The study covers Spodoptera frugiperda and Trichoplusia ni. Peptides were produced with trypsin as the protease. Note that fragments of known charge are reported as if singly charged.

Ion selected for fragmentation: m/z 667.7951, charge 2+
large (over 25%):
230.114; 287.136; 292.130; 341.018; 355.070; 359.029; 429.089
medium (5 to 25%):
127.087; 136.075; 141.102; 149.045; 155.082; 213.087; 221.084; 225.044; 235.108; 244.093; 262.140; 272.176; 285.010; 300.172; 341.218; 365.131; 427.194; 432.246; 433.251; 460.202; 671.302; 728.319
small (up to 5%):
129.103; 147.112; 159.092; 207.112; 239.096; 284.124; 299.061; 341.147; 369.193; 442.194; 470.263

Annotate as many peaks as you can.
immonium W (159.092), y2-NH3+ (213.087), y2+ (230.114), a2+ (272.176), int. GPE (284.124), y3+ (287.136), b2+ (300.172), int. GPEG (341.147), int. C[Carbamidomethyl]FG (365.131), y5-H2O+ (427.194), b3-H2O+ (442.194), b3+ (460.202), y7+ (671.302), y8+ (728.319)

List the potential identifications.
IWC[Carbamidomethyl]FGPEGTGPN 99%